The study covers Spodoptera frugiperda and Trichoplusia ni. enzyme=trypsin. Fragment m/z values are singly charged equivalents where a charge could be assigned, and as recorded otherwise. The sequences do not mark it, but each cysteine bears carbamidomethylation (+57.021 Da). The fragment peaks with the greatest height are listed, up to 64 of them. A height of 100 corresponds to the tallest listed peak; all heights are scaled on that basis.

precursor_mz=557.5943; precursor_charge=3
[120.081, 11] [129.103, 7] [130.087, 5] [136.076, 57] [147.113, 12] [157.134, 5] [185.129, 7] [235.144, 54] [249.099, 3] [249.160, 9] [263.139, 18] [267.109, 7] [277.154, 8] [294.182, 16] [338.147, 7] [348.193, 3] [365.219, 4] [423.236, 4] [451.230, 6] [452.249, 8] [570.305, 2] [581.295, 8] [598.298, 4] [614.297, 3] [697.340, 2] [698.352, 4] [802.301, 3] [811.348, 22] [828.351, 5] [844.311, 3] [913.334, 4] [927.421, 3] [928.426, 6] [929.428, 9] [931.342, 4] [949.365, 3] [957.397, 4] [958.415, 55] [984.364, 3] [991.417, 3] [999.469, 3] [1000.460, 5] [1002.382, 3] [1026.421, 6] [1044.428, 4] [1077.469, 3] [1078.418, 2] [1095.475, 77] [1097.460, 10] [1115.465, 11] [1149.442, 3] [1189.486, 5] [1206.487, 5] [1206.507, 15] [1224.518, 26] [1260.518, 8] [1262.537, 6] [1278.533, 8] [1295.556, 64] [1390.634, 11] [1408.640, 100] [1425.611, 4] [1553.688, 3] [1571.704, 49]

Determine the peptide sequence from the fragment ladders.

Neutral precursor mass: 1669.761 Da, from m/z 557.5943 at charge 3+.

y series | from C-terminus | start H2O + H+ (19.018):
y1 147.113: +128.095 = K
y2 294.182: +147.069 = F
y3 365.219: +71.037 = A
y4 452.249: +87.030 = S
y5 581.295: +129.046 = E
y7 811.348: +230.053 = a mass that would fit D + D
y8 958.415: +147.067 = F
y9 1095.475: +137.060 = H
y10 1224.518: +129.043 = E
y11 1295.556: +71.038 = A
y12 1408.640: +113.084 = L/I
y13 1571.704: +163.064 = Y
Spacing between the final y ion and MH+: 99.06 = V

Result: VYLAEHF<230.053>ESAFK, incomplete where a mass is shown. L = Leu or Ile.

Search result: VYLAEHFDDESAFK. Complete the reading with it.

Gap 230.053 -> DD (230.054)
The whole peptide comes to 1669.762 Da, against 1669.761 measured.

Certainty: 99%
Annotated peaks:
| m/z | ion |
|---|---|
| 120.081 | F immonium |
| 129.103 | y1-H2O |
| 130.087 | y1-NH3 |
| 136.076 | Y immonium |
| 147.113 | y1 |
| 157.134 | internal LA-CO |
| 185.129 | internal LA |
| 235.144 | a2 |
| 249.099 | internal EH-H2O |
| 263.139 | b2 |
| 267.109 | internal EH |
| 277.154 | y2-NH3 |
| 294.182 | y2 |
| 338.147 | internal AEH |
| 348.193 | y3-NH3 |
| 365.219 | y3 |
| 451.230 | internal LAEH |
| 452.249 | y4 |
| 581.295 | y5 |
| 811.348 | y7 |
| 958.415 | y8 |
| 1077.469 | y9-H2O |
| 1095.475 | y9 |
| 1206.507 | y10-H2O |
| 1224.518 | y10 |
| 1278.533 | y11-NH3 |
| 1295.556 | y11 |
| 1390.634 | y12-H2O |
| 1408.640 | y12 |
| 1553.688 | y13-H2O |
| 1571.704 | y13 |